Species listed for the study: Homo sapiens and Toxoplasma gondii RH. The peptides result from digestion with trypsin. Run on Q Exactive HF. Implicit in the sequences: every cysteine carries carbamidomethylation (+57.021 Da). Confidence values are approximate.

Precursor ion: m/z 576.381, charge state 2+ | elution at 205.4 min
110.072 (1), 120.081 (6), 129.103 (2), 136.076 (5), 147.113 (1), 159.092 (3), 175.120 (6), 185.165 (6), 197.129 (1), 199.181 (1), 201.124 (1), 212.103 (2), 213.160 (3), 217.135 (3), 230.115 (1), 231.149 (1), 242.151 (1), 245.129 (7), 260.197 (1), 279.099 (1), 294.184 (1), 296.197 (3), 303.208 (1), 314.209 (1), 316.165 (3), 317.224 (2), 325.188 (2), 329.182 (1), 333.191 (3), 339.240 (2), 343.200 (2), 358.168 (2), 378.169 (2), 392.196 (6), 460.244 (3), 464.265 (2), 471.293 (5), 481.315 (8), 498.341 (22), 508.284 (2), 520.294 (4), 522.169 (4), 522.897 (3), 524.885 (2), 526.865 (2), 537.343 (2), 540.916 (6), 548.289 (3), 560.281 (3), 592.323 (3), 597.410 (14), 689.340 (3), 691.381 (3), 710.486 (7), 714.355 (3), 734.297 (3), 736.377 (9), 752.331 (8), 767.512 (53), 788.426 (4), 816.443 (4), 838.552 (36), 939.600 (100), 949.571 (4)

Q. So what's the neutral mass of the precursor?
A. That works out to 1150.747 Da: (m/z − 1.00728) × 2.

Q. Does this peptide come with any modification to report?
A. Nope.

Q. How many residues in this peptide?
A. 11 amino acid residues.

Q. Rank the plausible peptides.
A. VLTAGLVPLLR
Conf.: secure

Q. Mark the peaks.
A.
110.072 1 ?
120.081 6 ?
129.103 2 ?
136.076 5 ?
147.113 1 ?
159.092 3 ?
175.120 6 y1+
185.165 6 a2+
197.129 1 internal VP
199.181 1 ?
201.124 1 ?
212.103 2 internal TAG-H2O
213.160 3 b2+
217.135 3 ?
230.115 1 internal TAG
231.149 1 ?
242.151 1 internal AGL
245.129 7 ?
260.197 1 ?
279.099 1 ?
294.184 1 ?
296.197 3 b3-H2O+
303.208 1 ?
314.209 1 b3+
316.165 3 ?
317.224 2 ?
325.188 2 ?
329.182 1 ?
333.191 3 ?
339.240 2 ?
343.200 2 internal LTAG
358.168 2 ?
378.169 2 ?
392.196 6 ?
460.244 3 ?
464.265 2 ?
471.293 5 ?
481.315 8 y4-NH3+
498.341 22 y4+
508.284 2 ?
520.294 4 ?
522.169 4 ?
522.897 3 ?
524.885 2 ?
526.865 2 ?
537.343 2 b6-H2O+
540.916 6 ?
548.289 3 ?
560.281 3 ?
592.323 3 ?
597.410 14 y5+
689.340 3 ?
691.381 3 ?
710.486 7 ?
714.355 3 ?
734.297 3 ?
736.377 9 ?
752.331 8 ?
767.512 53 y7+
788.426 4 ?
816.443 4 ?
838.552 36 y8+
939.600 100 y9+
949.571 4 ?

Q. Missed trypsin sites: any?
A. Zero.